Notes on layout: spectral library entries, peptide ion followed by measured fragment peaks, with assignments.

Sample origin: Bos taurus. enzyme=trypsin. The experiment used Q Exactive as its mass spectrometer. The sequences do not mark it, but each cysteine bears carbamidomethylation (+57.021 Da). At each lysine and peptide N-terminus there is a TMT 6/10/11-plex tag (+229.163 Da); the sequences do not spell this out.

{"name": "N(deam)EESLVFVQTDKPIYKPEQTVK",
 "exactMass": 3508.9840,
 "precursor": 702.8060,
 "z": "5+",
 "masses": [101.0707,102.0544,110.0710,120.0805,133.0427,136.0756,159.0913,173.1487,175.1186,176.1592,183.1484,219.1488,230.1700,246.1562,247.1431,248.1803,313.2427,317.2009,326.1710,345.1967,349.2437,376.2751,377.2379,430.2859,451.7401,466.2803,473.3323,489.3587,491.3025,492.3036,493.2448,507.2404,556.7756,574.3332,604.3807,613.3132,616.3517,664.3497,670.3447,672.3010,673.4210,690.3133,725.9342,745.4497,766.4776,767.4495,775.4020,782.1258,782.4668,788.1402,803.3958,812.4490,821.1586,831.0037,831.5090,870.1826,876.4188,880.5357,902.4646,904.4858,930.5480,993.6072,1049.5330,1248.6776],
 "heights": [16,6,52,99,11,29,17,6,13,7,6,13,100,8,7,26,7,6,34,16,21,41,85,8,8,8,11,6,9,9,11,35,14,6,7,8,8,14,6,14,20,33,11,23,6,14,10,6,18,34,52,7,23,22,25,27,6,8,38,6,24,6,13,12],
 "ann": ["immonium Q","immonium E","","immonium F","","immonium Y","","","","","","VF-CO internal","intact tag","","VF internal","","","a1","","b1","","y1","","","","","","","","","","","","","","","","","","b4-H2O","y11³⁺","b4","y8²⁺","y13³⁺","","","a5","","","y14³⁺","b5","","y15³⁺","y10²⁺","y10²⁺ iso1","y16³⁺","","","b6","","y6","","b7",""]}
Reliability: confident

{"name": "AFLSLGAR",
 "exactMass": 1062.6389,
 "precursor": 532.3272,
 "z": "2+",
 "masses": [101.0707,102.0547,110.0711,112.0866,114.0659,115.0865,116.0704,120.0806,133.0428,136.0757,141.1019,158.0924,159.0918,169.0969,173.1495,175.1188,175.1561,176.1595,188.1596,201.1233,229.1288,230.1701,248.1804,273.2125,279.1870,286.1507,301.2081,303.1761,343.2537,376.2759,399.2365,416.2629,420.2671,448.2757,461.2864,461.7823,470.7845,477.3226,489.3634,491.3003,503.2921,517.3176,523.3214,528.3351,535.3127,544.3202,561.3575,572.3252,576.3182,616.3747,628.3629,630.3816,648.3918,691.3896,743.4598,761.4770,763.4466,818.4964,834.4804,863.4095,889.5191,890.5110,905.5176,906.5206],
 "heights": [6,8,36,16,6,12,13,39,6,34,5,36,7,7,5,82,6,6,12,7,7,100,54,18,10,21,28,7,8,37,5,5,10,23,6,8,15,9,9,7,11,5,6,5,5,12,21,6,6,7,5,12,41,5,6,9,21,24,12,7,10,5,21,55],
 "ann": ["","","","immonium R-NH3","","","","immonium F","","","","y1-NH3","","","","y1","","","","LS internal","y2-NH3","intact tag","","a1","","y3-NH3","b1","y3","","","y4-NH3","y4","","b2","","","","","","","y5","","parent-H2O²⁺","","","","b3","","","y6","","b4-H2O","b4","","b5-H2O","b5","y7","b6","","","b7","","",""]}
Reliability: confident